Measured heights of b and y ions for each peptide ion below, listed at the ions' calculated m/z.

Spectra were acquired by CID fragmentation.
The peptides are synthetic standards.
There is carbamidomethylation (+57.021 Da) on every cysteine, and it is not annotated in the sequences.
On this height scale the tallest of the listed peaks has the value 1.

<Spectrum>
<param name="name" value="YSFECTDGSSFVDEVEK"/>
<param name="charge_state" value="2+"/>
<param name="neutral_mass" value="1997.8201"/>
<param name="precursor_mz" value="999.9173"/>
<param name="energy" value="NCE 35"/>
<masses>375.224 398.171 504.266 520.251 527.214 548.761 619.293 687.244 718.362 736.814 788.292 801.335 865.430 874.870 903.319 918.386 952.462 960.340 1039.494 1047.372 1096.516 1134.404 1211.543 1281.473 1312.590 1380.541 1472.621 1495.568 1601.664 1624.611 1723.679 1748.732 1835.764 1852.722</masses>
<heights>0.080 0.030 0.170 0.010 0.160 0.050 0.540 0.090 0.300 0.120 0.060 0.210 0.400 0.820 0.450 0.100 0.550 0.080 0.250 0.090 1.000 0.050 0.680 0.080 0.600 0.140 0.620 0.130 0.140 0.090 0.110 0.020 0.030 0.100</heights>
<label>"y3" "b3" "y4" "y9 2+" "b4" "y10 2+" "y5" "b5" "y6" "y13 2+" "b6" "y14 2+" "y7" "y15 2+" "b7" "y16 2+" "y8" "b8" "y9" "b9" "y10" "b10" "y11" "b11" "y12" "b12" "y13" "b13" "y14" "b14" "b15" "y15" "y16" "b16"</label>
</Spectrum>

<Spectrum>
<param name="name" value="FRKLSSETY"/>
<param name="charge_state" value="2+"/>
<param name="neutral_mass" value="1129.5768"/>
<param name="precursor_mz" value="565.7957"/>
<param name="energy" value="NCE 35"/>
<masses>182.081 283.129 304.177 360.214 412.171 424.735 432.272 475.259 492.261 499.203 545.356 586.235 632.388 699.320 719.420 827.415 848.462 949.510</masses>
<heights>0.127 0.408 0.169 0.014 0.014 0.197 0.085 1.000 0.028 0.028 0.310 0.014 0.141 0.014 0.085 0.099 0.732 0.056</heights>
<label>"y1" "y2" "b2" "b6 2+" "y3" "b7 2+" "b3" "b8 2+" "y8 2+" "y4" "b4" "y5" "b5" "y6" "b6" "y7" "b7" "b8"</label>
</Spectrum>

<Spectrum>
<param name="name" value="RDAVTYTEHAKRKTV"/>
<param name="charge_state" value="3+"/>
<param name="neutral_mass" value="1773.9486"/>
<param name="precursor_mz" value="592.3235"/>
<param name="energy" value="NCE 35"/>
<masses>272.135 347.229 351.735 404.203 420.264 442.241 484.785 503.330 535.309 537.254 543.289 572.773 616.841 631.425 636.820 667.365 702.462 706.352 714.871 716.899 752.418 778.918 807.400 809.931 829.442 839.521 936.442 968.564</masses>
<heights>0.059 0.039 0.098 0.078 0.980 0.098 0.059 0.294 0.176 0.902 0.569 0.510 0.078 0.510 0.235 0.098 0.706 0.294 0.078 0.098 0.353 0.529 0.137 0.255 0.039 0.216 1.000 0.078</heights>
<label>"b2" "y3" "y6 2+" "b7 2+" "y7 2+" "b4" "y8 2+" "y4" "y9 2+" "b9 2+" "b5" "b10 2+" "y10 2+" "y5" "b11 2+" "y11 2+" "y6" "b6" "b12 2+" "y12 2+" "y13 2+" "b13 2+" "b7" "y14 2+" "b14 2+" "y7" "b8" "y8"</label>
</Spectrum>

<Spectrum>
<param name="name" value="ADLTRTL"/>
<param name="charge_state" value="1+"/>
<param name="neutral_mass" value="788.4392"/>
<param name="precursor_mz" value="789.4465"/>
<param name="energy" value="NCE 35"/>
<masses>389.251 401.203 490.298 557.304 603.382 658.352</masses>
<heights>0.010 0.010 0.050 0.080 1.000 0.040</heights>
<label>"y3" "b4" "y4" "b5" "y5" "b6"</label>
</Spectrum>

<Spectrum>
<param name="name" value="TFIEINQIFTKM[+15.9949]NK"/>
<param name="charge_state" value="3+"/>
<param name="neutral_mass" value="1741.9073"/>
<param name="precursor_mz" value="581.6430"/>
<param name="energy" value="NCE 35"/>
<masses>249.123 362.207 491.250 570.298 626.840 691.361 747.903 821.437</masses>
<heights>0.090 0.020 0.010 0.040 0.070 0.240 1.000 0.020</heights>
<label>"b2" "b3" "b4" "y9 2+" "y10 2+" "y11 2+" "y12 2+" "y13 2+"</label>
</Spectrum>

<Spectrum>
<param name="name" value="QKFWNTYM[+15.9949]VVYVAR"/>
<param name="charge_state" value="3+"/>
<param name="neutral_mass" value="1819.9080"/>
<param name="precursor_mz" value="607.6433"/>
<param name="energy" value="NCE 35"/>
<masses>175.119 246.156 254.648 304.182 345.224 353.716 403.203 404.229 427.234 484.735 508.288 558.253 559.289 590.309 607.356 607.787 616.311 657.321 704.352 706.425 709.350 738.853 782.884 788.387 805.399 823.905 846.932 853.460 968.462 1016.523 1115.498 1117.571 1214.566</masses>
<heights>0.068 0.091 0.023 0.034 0.148 0.045 0.034 0.045 0.284 0.170 1.000 0.375 0.125 0.659 0.057 0.023 0.057 0.352 0.034 0.455 0.057 0.102 0.193 0.080 0.057 0.057 0.045 0.557 0.091 0.045 0.045 0.034 0.011</heights>
<label>"y1" "y2" "y4 2+" "y5 2+" "y3" "y6 2+" "b6 2+" "b3" "y7 2+" "b7 2+" "y4" "b8 2+" "y9 2+" "b4" "y5" "b9 2+" "y10 2+" "b10 2+" "b5" "y6" "y11 2+" "b11 2+" "y12 2+" "b12 2+" "b6" "b13 2+" "y13 2+" "y7" "b7" "y8" "b8" "y9" "b9"</label>
</Spectrum>

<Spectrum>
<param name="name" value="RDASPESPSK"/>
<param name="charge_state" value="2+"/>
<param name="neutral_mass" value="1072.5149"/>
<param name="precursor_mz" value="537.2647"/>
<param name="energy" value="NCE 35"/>
<masses>234.145 272.135 322.666 328.654 331.198 343.172 372.170 401.701 418.230 420.696 430.204 459.214 464.212 527.257 547.272 644.325 656.300 731.357 743.332 802.394 917.421 927.417</masses>
<heights>0.040 0.090 0.080 0.010 0.260 0.010 0.090 0.090 0.270 0.090 0.160 1.000 0.150 0.320 0.110 0.400 0.400 0.040 0.440 0.060 0.080 0.040</heights>
<label>"y2" "b2" "y6 2+" "b6 2+" "y3" "b3" "b7 2+" "y8 2+" "y4" "b8 2+" "b4" "y9 2+" "b9 2+" "b5" "y5" "y6" "b6" "y7" "b7" "y8" "y9" "b9"</label>
</Spectrum>

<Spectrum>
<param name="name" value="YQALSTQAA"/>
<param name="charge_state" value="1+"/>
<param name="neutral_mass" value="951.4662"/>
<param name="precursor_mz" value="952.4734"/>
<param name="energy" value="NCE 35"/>
<masses>292.129 363.166 390.198 476.250 477.230 563.282 590.314 661.352 664.330 789.410 792.389 863.426</masses>
<heights>0.030 0.080 0.020 0.110 0.100 0.090 0.100 0.270 0.190 0.030 0.670 1.000</heights>
<label>"b2" "b3" "y4" "b4" "y5" "b5" "y6" "y7" "b6" "y8" "b7" "b8"</label>
</Spectrum>

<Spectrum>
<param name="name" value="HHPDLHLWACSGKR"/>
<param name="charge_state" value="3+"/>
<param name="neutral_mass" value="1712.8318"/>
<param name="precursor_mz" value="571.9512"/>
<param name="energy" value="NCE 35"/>
<masses>175.119 244.106 275.125 300.648 303.214 304.153 339.671 360.235 369.178 425.720 432.711 447.267 487.205 489.253 518.759 554.278 557.782 600.289 607.298 614.324 634.293 671.838 677.809 678.335 706.320 720.364 737.348 770.367 788.894 850.432 864.414 977.499</masses>
<heights>0.040 0.030 0.160 0.020 0.020 0.010 0.020 0.020 0.080 0.070 0.040 0.030 0.140 0.180 0.040 0.370 0.070 0.050 0.050 0.300 0.020 0.040 0.020 0.070 0.020 1.000 0.050 0.070 0.070 0.020 0.090 0.040</heights>
<label>"y1" "b4 2+" "b2" "b5 2+" "y2" "y5 2+" "y6 2+" "y3" "b6 2+" "b7 2+" "y7 2+" "y4" "b4" "y8 2+" "b8 2+" "b9 2+" "y9 2+" "b5" "y5" "y10 2+" "b10 2+" "y11 2+" "b11 2+" "y6" "b12 2+" "y12 2+" "b6" "b13 2+" "y13 2+" "b7" "y7" "y8"</label>
</Spectrum>